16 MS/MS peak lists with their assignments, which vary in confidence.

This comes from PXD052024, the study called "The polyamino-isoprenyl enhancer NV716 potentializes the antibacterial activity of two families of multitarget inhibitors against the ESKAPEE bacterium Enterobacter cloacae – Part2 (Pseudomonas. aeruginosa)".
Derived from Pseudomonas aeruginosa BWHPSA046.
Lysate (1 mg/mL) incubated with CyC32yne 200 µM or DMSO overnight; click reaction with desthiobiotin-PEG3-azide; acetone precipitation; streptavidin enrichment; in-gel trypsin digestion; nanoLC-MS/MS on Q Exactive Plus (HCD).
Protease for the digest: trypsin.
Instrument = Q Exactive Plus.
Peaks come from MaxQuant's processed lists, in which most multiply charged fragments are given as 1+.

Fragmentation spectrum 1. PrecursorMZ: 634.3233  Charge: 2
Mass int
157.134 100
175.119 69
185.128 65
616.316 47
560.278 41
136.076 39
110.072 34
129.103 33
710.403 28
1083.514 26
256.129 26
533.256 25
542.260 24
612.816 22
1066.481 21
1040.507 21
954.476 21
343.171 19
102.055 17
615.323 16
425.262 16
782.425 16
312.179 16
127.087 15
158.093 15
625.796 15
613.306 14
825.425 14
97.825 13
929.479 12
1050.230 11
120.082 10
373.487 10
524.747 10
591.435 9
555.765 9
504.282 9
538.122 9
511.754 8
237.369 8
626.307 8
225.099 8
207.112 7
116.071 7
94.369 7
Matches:
#1 AIEEDGGK[Carbamyl]IHR | strong
Modified residues: carbamylation on K8
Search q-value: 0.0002
Fragment ions:
| m/z | ion |
|---|---|
| 102.055 | imm(E) |
| 110.072 | imm(H) |
| 157.134 | a2 |
| 158.093 | y1-NH3 |
| 175.119 | y1 |
| 185.128 | b2 |
| 312.179 | y2 |
| 425.262 | y3 |
| 533.256 | y9-H2O++ |
| 542.260 | y9++ |
| 710.403 | y6 |
| 825.425 | y7 |
| 954.476 | y8 |
| 1066.481 | y9-NH3 |
| 1083.514 | y9 |

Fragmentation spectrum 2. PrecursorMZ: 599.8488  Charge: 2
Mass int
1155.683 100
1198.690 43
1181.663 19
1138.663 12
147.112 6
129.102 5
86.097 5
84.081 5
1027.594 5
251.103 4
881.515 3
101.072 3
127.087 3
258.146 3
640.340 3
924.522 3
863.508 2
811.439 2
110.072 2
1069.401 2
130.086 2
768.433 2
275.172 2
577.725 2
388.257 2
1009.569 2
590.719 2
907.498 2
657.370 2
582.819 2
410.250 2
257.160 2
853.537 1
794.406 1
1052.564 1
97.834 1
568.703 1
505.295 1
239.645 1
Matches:
#1 RGPVTEK[Carbamyl]LQK | weak
Fragment ions:
| m/z | ion |
|---|---|
| 84.081 | imm(K-NH3) |
| 86.097 | imm(L/I) |
| 101.072 | imm(Q) |
| 129.102 | y1-H2O |
| 130.086 | y1-NH3 |
| 147.112 | y1 |
| 257.160 | y2-H2O |
| 258.146 | y2-NH3 |
| 275.172 | y2 |
| 388.257 | y3 |
| 410.250 | b4 |
| 640.340 | b6 |
| 794.406 | b7-NH3 |
| 811.439 | b7 |
| 907.498 | b8-NH3 |
| 924.522 | b8 |
| 1198.690 | prec |

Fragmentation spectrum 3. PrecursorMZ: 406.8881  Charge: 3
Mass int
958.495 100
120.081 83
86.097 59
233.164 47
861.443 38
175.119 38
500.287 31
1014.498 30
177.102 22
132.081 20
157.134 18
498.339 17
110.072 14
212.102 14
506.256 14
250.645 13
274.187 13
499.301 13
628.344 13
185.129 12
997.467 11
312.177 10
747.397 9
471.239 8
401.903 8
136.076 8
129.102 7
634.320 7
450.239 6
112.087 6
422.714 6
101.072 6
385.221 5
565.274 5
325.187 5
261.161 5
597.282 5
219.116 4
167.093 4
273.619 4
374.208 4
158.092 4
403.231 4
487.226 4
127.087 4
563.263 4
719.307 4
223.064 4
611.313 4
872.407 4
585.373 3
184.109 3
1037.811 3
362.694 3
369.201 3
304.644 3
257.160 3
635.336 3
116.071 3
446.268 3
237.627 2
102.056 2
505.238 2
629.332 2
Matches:
#1 FLPNLQH[Carbamidomethyl]HR | weak
#2 FLPNLQHH[Carbamidomethyl]R | very weak
Fragment ions for the first candidate:
| m/z | ion |
|---|---|
| 86.097 | imm(L/I) |
| 101.072 | imm(Q) |
| 110.072 | imm(H) |
| 112.087 | imm(R-NH3) |
| 120.081 | imm(F) |
| 158.092 | y1-NH3 |
| 175.119 | y1 |
| 184.109 | PN-CO internal |
| 212.102 | PN internal |
| 233.164 | a2 |
| 261.161 | b2 |
| 312.177 | y2 |
| 325.187 | LPN internal |
| 374.208 | y5++ |
| 422.714 | y6-NH3++ |
| 471.239 | y7-NH3++ |
| 506.256 | y3 |
| 634.320 | y4 |
| 747.397 | y5 |
| 861.443 | y6 |
| 958.495 | y7 |

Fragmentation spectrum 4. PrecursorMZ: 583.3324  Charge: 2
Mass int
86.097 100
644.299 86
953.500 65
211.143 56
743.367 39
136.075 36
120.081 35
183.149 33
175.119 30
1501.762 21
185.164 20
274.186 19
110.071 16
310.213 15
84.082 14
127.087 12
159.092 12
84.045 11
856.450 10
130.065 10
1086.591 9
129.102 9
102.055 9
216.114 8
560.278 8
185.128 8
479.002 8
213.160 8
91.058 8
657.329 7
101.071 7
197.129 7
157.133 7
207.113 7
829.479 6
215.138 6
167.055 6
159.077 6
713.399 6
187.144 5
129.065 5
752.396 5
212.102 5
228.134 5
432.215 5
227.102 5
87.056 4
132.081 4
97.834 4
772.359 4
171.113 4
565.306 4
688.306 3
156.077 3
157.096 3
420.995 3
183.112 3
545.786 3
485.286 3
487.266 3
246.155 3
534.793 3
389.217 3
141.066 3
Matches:
#1 IVPIVPDE[Carbamidomethyl]AR | moderate
Fragment ions:
| m/z | ion |
|---|---|
| 86.097 | imm(L/I) |
| 175.119 | y1 |
| 183.149 | PI-CO internal |
| 185.164 | a2 |
| 197.129 | VP internal |
| 211.143 | PI internal |
| 213.160 | b2 |
| 246.155 | y2 |
| 310.213 | b3 |
| 432.215 | y3 |
| 644.299 | y5 |
| 743.367 | y6 |
| 856.450 | y7 |
| 953.500 | y8 |

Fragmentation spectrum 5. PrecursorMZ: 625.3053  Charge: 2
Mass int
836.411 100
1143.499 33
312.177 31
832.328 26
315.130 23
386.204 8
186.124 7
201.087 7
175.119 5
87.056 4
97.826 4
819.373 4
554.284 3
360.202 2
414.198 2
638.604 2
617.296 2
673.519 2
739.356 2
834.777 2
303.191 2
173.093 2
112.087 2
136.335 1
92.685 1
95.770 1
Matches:
#1 AENVPGQH[Carbamidomethyl]GQR | moderate
Fragment ions:
| m/z | ion |
|---|---|
| 87.056 | imm(N) |
| 112.087 | imm(R-NH3) |
| 173.093 | a2 |
| 175.119 | y1 |
| 201.087 | b2 |
| 315.130 | b3 |
| 360.202 | y3 |
| 386.204 | a4 |
| 414.198 | b4 |
| 554.284 | y4 |
| 739.356 | y6 |
| 836.411 | y7 |

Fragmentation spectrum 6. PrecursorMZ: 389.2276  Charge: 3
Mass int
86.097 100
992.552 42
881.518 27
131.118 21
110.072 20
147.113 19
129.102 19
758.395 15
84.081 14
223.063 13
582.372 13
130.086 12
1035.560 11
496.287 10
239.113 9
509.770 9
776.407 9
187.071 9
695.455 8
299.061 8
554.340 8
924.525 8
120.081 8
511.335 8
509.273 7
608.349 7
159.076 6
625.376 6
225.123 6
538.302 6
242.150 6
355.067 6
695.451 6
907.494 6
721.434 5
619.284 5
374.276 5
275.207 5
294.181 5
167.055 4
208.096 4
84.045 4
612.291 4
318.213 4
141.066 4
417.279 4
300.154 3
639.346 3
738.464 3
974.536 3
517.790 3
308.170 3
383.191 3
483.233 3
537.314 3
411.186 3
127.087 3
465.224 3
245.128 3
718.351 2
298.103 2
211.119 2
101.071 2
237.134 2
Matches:
#1 LQGEIAHVK[Carbamyl]K | moderate
Fragment ions:
| m/z | ion |
|---|---|
| 84.045 | imm(E-H2O) |
| 84.081 | imm(K-NH3) |
| 86.097 | imm(L/I) |
| 101.071 | imm(Q) |
| 110.072 | imm(H) |
| 129.102 | y1-H2O |
| 130.086 | y1-NH3 |
| 147.113 | y1 |
| 159.076 | GE-CO internal |
| 187.071 | GE internal |
| 225.123 | b2-NH3 |
| 237.134 | HV internal |
| 242.150 | b2 |
| 300.154 | GEI internal |
| 308.170 | AHV internal |
| 318.213 | y2 |
| 411.186 | b4-NH3 |
| 417.279 | y3 |
| 517.790 | y9-H2O++ |
| 537.314 | y4-NH3 |
| 554.340 | y4 |
| 608.349 | y5-NH3 |
| 625.376 | y5 |
| 721.434 | y6-NH3 |
| 738.464 | y6 |
| 907.494 | y8-NH3 |
| 924.525 | y8 |
| 1035.560 | y9-NH3 |

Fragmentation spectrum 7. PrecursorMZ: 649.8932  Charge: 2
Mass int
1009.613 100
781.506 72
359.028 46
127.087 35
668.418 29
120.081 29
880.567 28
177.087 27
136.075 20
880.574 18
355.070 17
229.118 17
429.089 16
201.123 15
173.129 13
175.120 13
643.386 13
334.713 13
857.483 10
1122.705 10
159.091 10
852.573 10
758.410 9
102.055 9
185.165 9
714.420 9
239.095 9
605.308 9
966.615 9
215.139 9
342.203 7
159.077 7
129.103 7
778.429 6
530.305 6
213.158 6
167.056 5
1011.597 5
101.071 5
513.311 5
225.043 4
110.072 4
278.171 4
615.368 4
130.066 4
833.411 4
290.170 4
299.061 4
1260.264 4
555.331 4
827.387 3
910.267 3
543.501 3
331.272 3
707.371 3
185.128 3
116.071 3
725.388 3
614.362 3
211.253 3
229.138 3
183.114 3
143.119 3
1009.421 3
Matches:
#1 RLNK[Carbamyl]LLVELSA | moderate
#2 [Carbamyl]-RLNKLLVELSA | very weak
Fragment ions for the first candidate:
| m/z | ion |
|---|---|
| 102.055 | imm(E) |
| 159.077 | y2-H2O |
| 177.087 | y2 |
| 290.170 | y3 |
| 334.713 | b5++ |
| 342.203 | LVE internal |
| 555.331 | b4 |
| 668.418 | b5 |
| 781.506 | b6 |
| 852.573 | a7 |
| 880.574 | b7 |
| 1009.613 | b8 |
| 1011.597 | y9-H2O |
| 1122.705 | b9 |

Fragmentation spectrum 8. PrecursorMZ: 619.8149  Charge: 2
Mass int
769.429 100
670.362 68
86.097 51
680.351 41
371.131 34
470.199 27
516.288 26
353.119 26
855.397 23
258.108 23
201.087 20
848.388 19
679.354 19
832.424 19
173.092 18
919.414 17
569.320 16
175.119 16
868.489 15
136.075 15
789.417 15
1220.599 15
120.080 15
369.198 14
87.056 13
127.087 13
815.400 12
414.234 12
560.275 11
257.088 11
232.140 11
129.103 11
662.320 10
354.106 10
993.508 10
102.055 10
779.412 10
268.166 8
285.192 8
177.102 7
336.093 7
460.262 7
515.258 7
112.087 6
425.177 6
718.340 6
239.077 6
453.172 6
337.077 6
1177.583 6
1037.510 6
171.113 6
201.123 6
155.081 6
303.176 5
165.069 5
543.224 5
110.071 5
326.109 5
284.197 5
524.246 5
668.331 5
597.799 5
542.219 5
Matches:
#1 [Formyl]-NNNVVTSIHGR | moderate
Fragment ions:
| m/z | ion |
|---|---|
| 86.097 | imm(L/I) |
| 87.056 | imm(N) |
| 110.071 | imm(H) |
| 112.087 | imm(R-NH3) |
| 175.119 | y1 |
| 201.123 | VT internal |
| 232.140 | y2 |
| 239.077 | b2-H2O |
| 257.088 | b2 |
| 353.119 | b3-H2O |
| 354.106 | b3-NH3 |
| 369.198 | y3 |
| 371.131 | b3 |
| 414.234 | NVVT internal |
| 453.172 | b4-NH3 |
| 470.199 | b4 |
| 524.246 | b10-NH3++ |
| 569.320 | y5 |
| 670.362 | y6 |
| 769.429 | y7 |

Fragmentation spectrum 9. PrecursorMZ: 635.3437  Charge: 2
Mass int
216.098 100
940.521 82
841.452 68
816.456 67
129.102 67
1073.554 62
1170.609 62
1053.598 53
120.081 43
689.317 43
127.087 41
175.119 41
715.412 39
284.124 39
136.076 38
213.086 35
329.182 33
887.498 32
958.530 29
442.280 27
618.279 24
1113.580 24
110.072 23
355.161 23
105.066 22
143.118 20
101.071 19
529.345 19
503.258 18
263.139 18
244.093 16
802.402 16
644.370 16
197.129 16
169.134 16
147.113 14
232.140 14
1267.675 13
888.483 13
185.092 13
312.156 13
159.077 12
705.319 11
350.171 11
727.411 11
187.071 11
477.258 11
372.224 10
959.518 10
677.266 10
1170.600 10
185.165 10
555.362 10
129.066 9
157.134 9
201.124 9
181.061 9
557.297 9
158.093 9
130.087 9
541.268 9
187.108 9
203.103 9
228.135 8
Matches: no confident match

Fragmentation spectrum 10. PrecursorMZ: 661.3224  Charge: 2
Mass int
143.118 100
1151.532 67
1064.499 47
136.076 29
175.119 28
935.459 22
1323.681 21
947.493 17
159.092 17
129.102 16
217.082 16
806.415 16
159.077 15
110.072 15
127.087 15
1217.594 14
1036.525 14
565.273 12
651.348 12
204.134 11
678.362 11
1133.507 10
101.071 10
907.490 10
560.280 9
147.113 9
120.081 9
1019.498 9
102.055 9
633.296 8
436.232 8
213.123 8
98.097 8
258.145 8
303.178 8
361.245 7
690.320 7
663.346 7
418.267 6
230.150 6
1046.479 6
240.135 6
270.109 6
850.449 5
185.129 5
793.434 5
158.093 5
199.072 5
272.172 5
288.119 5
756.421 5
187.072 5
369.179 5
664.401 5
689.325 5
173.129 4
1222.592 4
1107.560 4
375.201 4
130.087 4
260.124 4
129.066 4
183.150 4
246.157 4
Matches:
#1 [Carbamidomethyl]-ISEEQLENFR | moderate
Fragment ions:
| m/z | ion |
|---|---|
| 101.071 | imm(Q) |
| 102.055 | imm(E) |
| 120.081 | imm(F) |
| 143.118 | a1 |
| 158.093 | y1-NH3 |
| 175.119 | y1 |
| 199.072 | SE-H2O internal |
| 217.082 | SE internal |
| 230.150 | a2 |
| 240.135 | b2-H2O |
| 258.145 | b2 |
| 369.179 | b3-H2O |
| 436.232 | y3 |
| 565.273 | y4 |
| 678.362 | y5 |
| 806.415 | y6 |
| 935.459 | y7 |
| 1064.499 | y8 |
| 1151.532 | y9 |

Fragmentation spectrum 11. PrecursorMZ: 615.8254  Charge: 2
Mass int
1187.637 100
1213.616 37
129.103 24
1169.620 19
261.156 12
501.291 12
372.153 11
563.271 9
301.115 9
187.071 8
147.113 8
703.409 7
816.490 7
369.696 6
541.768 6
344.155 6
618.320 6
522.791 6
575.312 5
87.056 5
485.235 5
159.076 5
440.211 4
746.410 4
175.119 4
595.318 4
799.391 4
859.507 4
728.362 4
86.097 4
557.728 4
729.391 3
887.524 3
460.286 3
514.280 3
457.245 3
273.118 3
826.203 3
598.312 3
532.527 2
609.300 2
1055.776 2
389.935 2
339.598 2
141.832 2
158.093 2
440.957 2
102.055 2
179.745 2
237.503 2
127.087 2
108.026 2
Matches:
#1 GENALKDAK[Carbamyl]NK | strong
Modified residues: carbamylation on K9
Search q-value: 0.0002
Fragment ions:
| m/z | ion |
|---|---|
| 86.097 | imm(L/I) |
| 87.056 | imm(N) |
| 102.055 | imm(E) |
| 129.103 | y1-H2O |
| 147.113 | y1 |
| 159.076 | a2 |
| 187.071 | b2 |
| 261.156 | y2 |
| 273.118 | a3 |
| 301.115 | b3 |
| 344.155 | a4 |
| 372.153 | b4 |
| 485.235 | b5 |
| 514.280 | y9-NH3++ |
| 522.791 | y9++ |
| 595.318 | b6-H2O |
| 618.320 | y5 |
| 728.362 | b7 |
| 729.391 | y6-NH3 |
| 746.410 | y6 |
| 799.391 | b8 |
| 859.507 | y7 |

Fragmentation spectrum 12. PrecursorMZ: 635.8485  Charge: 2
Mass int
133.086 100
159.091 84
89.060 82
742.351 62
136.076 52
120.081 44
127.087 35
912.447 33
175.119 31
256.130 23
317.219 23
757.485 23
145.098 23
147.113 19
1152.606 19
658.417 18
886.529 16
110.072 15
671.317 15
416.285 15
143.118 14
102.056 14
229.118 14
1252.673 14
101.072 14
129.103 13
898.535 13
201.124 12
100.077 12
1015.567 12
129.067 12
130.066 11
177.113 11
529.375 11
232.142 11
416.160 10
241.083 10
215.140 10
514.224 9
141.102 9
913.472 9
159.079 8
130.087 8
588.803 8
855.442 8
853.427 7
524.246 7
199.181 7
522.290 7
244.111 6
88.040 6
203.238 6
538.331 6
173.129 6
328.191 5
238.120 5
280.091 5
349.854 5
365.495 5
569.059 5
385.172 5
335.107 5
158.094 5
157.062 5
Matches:
#1 [Formyl]-VQEEVEIVGIK | strong
Modified residues: formylation on the N-terminus
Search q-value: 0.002
Fragment ions:
| m/z | ion |
|---|---|
| 100.077 | a1 |
| 101.072 | imm(Q) |
| 102.056 | imm(E) |
| 129.103 | y1-H2O |
| 130.087 | y1-NH3 |
| 147.113 | y1 |
| 238.120 | b2-H2O |
| 256.130 | b2 |
| 317.219 | y3 |
| 385.172 | b3 |
| 416.285 | y4 |
| 529.375 | y5 |
| 658.417 | y6 |
| 757.485 | y7 |
| 886.529 | y8 |
| 1015.567 | y9 |

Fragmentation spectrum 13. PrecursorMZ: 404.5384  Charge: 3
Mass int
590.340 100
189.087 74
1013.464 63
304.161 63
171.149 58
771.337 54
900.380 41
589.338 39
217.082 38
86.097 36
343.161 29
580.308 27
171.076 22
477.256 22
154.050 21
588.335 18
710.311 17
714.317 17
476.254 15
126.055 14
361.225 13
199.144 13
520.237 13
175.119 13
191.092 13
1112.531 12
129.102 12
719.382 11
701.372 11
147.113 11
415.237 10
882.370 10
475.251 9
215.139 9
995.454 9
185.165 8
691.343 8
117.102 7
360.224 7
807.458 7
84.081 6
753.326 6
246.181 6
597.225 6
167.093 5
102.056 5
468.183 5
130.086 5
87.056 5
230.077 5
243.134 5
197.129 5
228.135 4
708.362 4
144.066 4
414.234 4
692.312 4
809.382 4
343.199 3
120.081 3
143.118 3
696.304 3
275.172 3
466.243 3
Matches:
#1 VVLEGH[Carbamidomethyl]TDER | moderate
Fragment ions:
| m/z | ion |
|---|---|
| 86.097 | imm(L/I) |
| 102.056 | imm(E) |
| 171.149 | a2 |
| 175.119 | y1 |
| 199.144 | b2 |
| 304.161 | y2 |
| 468.183 | GH[Carbamidomethyl]TD internal |
| 520.237 | y4 |
| 696.304 | y5-H2O |
| 714.317 | y5 |
| 753.326 | y6-H2O |
| 771.337 | y6 |
| 882.370 | y7-H2O |
| 900.380 | y7 |
| 995.454 | y8-H2O |
| 1013.464 | y8 |
| 1112.531 | y9 |

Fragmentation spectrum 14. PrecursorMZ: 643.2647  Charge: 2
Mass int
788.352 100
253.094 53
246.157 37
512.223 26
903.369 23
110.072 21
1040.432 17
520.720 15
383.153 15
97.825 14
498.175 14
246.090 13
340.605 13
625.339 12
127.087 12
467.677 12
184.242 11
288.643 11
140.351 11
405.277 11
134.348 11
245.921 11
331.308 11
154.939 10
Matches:
#1 [Carbamyl]-AMHDPSQDDAR | very weak
Fragment ions:
| m/z | ion |
|---|---|
| 110.072 | imm(H) |
| 246.090 | b2 |
| 246.157 | y2 |
| 253.094 | HD internal |
| 383.153 | b3 |
| 498.175 | b4 |
| 520.720 | y9++ |
| 788.352 | y7 |
| 903.369 | y8 |
| 1040.432 | y9 |

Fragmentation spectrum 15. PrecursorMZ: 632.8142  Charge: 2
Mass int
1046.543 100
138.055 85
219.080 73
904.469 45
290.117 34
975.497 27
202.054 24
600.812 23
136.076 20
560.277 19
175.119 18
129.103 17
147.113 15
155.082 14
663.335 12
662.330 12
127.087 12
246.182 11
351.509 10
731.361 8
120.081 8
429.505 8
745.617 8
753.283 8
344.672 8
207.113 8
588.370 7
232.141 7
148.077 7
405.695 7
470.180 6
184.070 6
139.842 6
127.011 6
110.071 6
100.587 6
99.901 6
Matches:
#1 AM[Oxidation]AAND[Carbamidomethyl]TTGLVK | very weak
Fragment ions:
| m/z | ion |
|---|---|
| 129.103 | y1-H2O |
| 147.113 | y1 |
| 155.082 | b2-CH4SO |
| 219.080 | b2 |
| 246.182 | y2 |
| 290.117 | b3 |
| 600.812 | prec-CH4SO++ |
| 904.469 | y8 |
| 975.497 | y9 |
| 1046.543 | y10 |

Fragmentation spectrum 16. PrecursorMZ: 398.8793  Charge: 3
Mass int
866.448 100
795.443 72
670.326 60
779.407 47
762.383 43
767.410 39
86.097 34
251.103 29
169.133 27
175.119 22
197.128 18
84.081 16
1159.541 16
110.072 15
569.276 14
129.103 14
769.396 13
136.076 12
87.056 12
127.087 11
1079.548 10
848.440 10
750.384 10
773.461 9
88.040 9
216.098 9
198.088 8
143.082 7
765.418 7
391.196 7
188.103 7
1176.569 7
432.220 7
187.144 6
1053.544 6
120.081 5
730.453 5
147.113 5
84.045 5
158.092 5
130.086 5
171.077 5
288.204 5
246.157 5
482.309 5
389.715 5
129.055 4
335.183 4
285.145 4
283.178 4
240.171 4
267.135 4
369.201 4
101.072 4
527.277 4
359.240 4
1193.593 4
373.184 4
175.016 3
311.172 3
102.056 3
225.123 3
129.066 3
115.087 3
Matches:
#1 NTIPVTHE[Carbamidomethyl]AR | moderate
Fragment ions:
| m/z | ion |
|---|---|
| 86.097 | imm(L/I) |
| 87.056 | a1 |
| 110.072 | imm(H) |
| 158.092 | y1-NH3 |
| 175.119 | y1 |
| 188.103 | a2 |
| 198.088 | b2-H2O |
| 216.098 | b2 |
| 246.157 | y2 |
| 285.145 | y4++ |
| 311.172 | b3-H2O |
| 432.220 | y3 |
| 569.276 | y4 |
| 670.326 | y5 |
| 769.396 | y6 |
| 848.440 | y7-H2O |
| 866.448 | y7 |